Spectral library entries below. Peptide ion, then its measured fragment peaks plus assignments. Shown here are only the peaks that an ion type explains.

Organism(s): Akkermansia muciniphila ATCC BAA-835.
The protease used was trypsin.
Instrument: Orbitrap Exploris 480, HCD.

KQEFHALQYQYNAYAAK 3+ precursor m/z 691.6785
101.071:324 = imm. Q; 110.071:557 = imm. H; 129.102:701 = y1-H2O; 130.086:114 = y1-NH3; 136.076:999 = imm. Y; 147.113:252 = y1; 209.104:155 = int(HA); 218.150:172 = y2; 289.188:191 = y3; 327.156:108 = b5-NH3^2;
335.669:448 = b5^2; 371.188:413 = b6^2; 427.730:217 = b7^2; 452.251:179 = y4; 483.247:132 = b8-NH3^2; 491.759:404 = b8^2; 523.288:127 = y5; 573.290:159 = b9^2; 637.329:389 = y6; 670.331:196 = b5;
741.367:215 = b6; 800.395:530 = y7; 811.393:184 = b13^2; 854.450:277 = b7; 911.433:181 = y8-NH3; 928.453:305 = y8; 982.514:141 = b8; 1091.518:460 = y9; 1202.551:117 = y10-NH3; 1219.580:171 = y10
Estimated confidence: firm

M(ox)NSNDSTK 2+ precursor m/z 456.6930
129.102:333 = y1-H2O; 130.086:175 = y1-NH3; 147.113:447 = y1; 198.088:116 = b2-CH4SO; 230.150:50 = y2-H2O; 245.059:170 = b2-NH3; 248.160:253 = y2; 262.085:287 = b2; 317.111:50 = int(SND); 335.192:431 = y3;
349.121:50 = b3; 424.690:704 = precursor-CH4SO^2; 450.220:294 = y4; 547.234:102 = y5-NH3; 564.262:382 = y5; 633.281:188 = y6-H2O; 634.271:62 = y6-NH3; 651.295:999 = y6; 747.332:53 = y7-H2O; 748.316:227 = y7-NH3;
765.338:582 = y7
Estimated confidence: firm